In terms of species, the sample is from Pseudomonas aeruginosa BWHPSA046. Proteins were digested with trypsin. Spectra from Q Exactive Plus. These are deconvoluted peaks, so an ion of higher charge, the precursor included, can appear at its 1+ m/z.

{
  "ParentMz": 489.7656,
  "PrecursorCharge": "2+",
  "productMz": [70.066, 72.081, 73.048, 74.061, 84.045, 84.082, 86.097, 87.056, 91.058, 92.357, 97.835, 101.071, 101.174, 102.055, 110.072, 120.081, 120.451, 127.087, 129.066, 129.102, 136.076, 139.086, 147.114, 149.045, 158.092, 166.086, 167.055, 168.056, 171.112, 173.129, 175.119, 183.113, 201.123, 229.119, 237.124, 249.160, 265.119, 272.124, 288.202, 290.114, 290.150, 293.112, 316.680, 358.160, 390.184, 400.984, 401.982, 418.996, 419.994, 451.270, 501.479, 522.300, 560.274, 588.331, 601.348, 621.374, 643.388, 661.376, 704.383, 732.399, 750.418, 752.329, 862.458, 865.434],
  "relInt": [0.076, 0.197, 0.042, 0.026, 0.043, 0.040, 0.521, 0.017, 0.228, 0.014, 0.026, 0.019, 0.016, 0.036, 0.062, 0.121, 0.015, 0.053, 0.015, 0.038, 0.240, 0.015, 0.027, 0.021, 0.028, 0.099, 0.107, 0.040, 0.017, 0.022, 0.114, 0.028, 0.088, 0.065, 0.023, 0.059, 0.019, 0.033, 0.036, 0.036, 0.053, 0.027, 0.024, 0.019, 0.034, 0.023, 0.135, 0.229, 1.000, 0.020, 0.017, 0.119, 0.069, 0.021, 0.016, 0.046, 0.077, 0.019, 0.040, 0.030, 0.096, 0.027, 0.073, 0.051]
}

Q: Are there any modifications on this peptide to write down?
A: No, there is none to report.

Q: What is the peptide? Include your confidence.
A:
- LDEVAYIR | secure

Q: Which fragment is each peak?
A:
175.12 y1
288.20 y2
451.27 y3
522.30 y4
621.37 y5
750.42 y6
865.43 y7
229.12 b2
358.16 b3
158.09 y1-17
732.40 y6-18
201.12 a2
72.08 imm(V)
84.05 imm(E-18)
86.10 imm(L/I)
102.06 imm(E)
136.08 imm(Y)

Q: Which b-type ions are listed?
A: b2 and b3.

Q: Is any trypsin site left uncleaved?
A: There are none.

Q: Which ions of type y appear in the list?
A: y1, y2, y3, y4, y5, y6 and y7.